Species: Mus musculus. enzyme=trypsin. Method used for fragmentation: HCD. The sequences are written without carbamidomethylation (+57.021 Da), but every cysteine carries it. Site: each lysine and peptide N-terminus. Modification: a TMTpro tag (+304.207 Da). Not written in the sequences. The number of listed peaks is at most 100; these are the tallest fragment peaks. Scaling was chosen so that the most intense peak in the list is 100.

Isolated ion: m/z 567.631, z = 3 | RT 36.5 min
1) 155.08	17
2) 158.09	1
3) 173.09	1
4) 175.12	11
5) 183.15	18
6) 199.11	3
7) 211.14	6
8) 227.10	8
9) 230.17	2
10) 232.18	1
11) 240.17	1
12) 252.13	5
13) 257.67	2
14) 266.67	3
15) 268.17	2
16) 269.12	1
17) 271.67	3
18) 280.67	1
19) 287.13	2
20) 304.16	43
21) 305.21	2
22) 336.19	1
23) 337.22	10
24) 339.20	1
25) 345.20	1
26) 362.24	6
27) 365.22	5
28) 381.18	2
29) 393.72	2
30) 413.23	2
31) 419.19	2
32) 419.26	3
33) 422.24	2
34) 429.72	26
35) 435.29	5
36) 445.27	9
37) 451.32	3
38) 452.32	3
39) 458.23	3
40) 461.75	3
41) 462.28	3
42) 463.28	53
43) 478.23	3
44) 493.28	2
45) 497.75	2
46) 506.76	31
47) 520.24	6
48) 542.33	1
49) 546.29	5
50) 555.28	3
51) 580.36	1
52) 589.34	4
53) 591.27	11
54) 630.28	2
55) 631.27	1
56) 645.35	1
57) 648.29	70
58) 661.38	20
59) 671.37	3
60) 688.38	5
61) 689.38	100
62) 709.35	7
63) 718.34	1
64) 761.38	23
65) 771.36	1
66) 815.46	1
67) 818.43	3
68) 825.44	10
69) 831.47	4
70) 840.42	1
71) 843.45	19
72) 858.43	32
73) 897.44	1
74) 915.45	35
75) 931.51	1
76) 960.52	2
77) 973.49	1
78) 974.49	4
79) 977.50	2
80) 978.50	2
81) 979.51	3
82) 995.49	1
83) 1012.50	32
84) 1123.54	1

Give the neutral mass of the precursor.
The value is 1699.871 Da, the product of (m/z − 1.00728) and 3.

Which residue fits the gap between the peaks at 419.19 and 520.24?
The distance between the peaks is 101.05, which fits the residue mass of threonine (T), 101.05.

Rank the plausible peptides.
GTPEPGPLGATDER
Confidence: 0.99

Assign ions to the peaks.
175.12,y1
304.16,y2
419.19,y3
520.24,y4
591.27,y5
648.29,y6
761.38,y7
858.43,y8
429.72,y8^2
915.45,y9
458.23,y9^2
1012.50,y10
506.76,y10^2
362.24,b1
463.28,b2
689.38,b4
843.45,b6
158.09,y1-17
287.13,y2-17
630.28,y6-18
631.27,y6-17
840.42,y8-18
897.44,y9-18
995.49,y10-17
497.75,y10-18^2
1123.54,y11-18
445.27,b2-18
542.33,b3-18
671.37,b4-18
825.44,b6-18
435.29,a2
661.38,a4
815.46,a6
155.08,internal PG
173.09,internal AT
183.15,internal PL-28
199.11,internal TP
211.14,internal PL
227.10,internal PE
252.13,internal PGP
268.17,internal GPL
339.20,internal PLGA
365.22,internal PGPL
381.18,internal PEPG
422.24,internal PGPLG
478.23,internal PEPGP
493.28,internal PGPLGA
555.28,internal PLGATD
305.21,whole tag

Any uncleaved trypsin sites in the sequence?
There are none.

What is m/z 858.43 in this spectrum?
The m/z 858.43 peak is y8, meaning the last 8 residues (PLGATDER), charge 1+.

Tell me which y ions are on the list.
y1, y2, y3, y4, y5, y6, y7, y8, y9 and y10.

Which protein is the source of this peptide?
Aspartyl aminopeptidase (Dnpep, Q9Z2W0), residues 200 to 213 (not unique: other genes encoding it, 1).